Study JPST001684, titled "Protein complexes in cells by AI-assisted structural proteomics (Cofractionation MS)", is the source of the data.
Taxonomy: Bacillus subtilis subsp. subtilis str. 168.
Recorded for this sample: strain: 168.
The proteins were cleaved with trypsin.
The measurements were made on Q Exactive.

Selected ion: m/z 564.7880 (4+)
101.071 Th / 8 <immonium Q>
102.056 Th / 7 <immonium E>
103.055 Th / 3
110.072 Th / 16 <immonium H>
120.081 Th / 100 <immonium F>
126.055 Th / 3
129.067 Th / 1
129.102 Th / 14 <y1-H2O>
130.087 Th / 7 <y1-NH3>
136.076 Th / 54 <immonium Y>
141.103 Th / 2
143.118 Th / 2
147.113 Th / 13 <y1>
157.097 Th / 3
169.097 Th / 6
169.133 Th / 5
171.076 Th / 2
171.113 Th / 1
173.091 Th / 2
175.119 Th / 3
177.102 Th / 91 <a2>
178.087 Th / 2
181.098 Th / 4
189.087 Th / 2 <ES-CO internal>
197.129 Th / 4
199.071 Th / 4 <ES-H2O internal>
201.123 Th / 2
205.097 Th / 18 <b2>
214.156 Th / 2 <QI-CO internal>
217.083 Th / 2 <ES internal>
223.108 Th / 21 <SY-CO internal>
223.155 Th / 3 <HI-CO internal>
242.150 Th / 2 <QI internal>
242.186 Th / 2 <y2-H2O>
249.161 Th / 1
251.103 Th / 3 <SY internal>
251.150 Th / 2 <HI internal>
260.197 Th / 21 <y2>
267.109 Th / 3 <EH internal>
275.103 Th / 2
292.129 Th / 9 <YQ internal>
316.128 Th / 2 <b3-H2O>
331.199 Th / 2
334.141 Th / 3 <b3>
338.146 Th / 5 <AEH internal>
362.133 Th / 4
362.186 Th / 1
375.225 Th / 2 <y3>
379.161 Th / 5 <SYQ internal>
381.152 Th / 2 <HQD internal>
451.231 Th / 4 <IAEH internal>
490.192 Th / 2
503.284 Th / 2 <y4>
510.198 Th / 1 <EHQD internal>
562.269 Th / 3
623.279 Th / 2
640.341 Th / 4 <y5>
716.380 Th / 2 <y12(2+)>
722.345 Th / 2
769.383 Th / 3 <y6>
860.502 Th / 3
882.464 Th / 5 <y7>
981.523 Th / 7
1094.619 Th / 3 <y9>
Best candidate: GFESYQIAEHIVLEHQDIK
Match confidence: 99%
Close rivals: -
Molecular formula: C102H154N26O32
Calculated monoisotopic mass: 2255.1222 Da
Mass error: +0.3 ppm
Explained intensity: 85%
Bonds covered: 11 of 18
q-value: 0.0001
Precursor neutral mass: 2255.123 Da